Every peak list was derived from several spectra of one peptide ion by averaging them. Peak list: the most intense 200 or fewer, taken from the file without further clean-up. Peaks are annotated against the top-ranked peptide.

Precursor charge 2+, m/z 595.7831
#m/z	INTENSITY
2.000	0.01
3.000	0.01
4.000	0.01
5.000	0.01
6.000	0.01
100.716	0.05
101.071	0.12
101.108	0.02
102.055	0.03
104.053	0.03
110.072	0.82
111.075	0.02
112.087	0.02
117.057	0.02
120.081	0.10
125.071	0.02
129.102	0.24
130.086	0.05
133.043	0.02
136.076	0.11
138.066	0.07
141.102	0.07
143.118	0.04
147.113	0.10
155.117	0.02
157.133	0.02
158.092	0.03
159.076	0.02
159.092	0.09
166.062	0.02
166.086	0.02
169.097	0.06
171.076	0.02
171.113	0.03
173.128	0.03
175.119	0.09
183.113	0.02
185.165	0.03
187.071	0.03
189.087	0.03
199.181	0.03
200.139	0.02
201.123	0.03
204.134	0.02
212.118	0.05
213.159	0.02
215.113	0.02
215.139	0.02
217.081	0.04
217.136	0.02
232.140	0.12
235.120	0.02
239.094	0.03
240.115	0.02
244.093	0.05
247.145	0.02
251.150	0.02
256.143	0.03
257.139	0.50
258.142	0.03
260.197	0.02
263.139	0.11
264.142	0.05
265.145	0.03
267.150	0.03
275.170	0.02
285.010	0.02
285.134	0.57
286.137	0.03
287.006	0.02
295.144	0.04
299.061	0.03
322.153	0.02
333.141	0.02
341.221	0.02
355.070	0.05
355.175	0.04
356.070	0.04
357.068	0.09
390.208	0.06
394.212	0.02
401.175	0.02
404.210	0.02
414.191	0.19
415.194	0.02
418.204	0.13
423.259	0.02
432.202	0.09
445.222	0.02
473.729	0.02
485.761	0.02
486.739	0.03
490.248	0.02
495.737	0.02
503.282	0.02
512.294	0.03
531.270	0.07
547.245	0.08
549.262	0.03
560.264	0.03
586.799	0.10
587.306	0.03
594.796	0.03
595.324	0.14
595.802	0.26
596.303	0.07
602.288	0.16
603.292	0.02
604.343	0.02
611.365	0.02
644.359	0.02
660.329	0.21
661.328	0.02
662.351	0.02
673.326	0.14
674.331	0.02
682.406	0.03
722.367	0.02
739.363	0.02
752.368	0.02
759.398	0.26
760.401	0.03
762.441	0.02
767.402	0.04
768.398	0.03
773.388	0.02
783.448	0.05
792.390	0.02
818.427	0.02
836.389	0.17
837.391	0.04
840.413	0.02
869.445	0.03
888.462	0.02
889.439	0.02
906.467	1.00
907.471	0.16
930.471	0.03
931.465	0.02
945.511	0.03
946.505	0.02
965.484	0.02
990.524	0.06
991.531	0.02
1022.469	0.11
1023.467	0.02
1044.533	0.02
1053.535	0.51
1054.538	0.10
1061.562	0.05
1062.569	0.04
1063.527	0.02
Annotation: 112.087 R-17 immonium, 136.076 Y immonium, 141.102 a2, 158.092 y1-17, 159.092 W immonium, 169.097 b2, 175.119 y1, 215.113 y2-17, 232.140 y2, 355.175 b3, 390.208 y4, 560.264 y10^2, 602.288 y6, 603.292 y6 13C, 673.326 y7, 674.331 y7 13C, 836.389 y8, 837.391 y8 13C, 1022.469 y9, 1023.467 y9 13C
Candidate peptides:
1. APWYAPDASGR: 0.99
PTMs: none
Elemental formula: C54H75N15O16
Calculated monoisotopic mass: 1189.5516 Da
Residues the ladder does not order: P6-D7, A8-S9

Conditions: The biological source of the sample is Escherichia coli. Precursor fragmentation: HCD.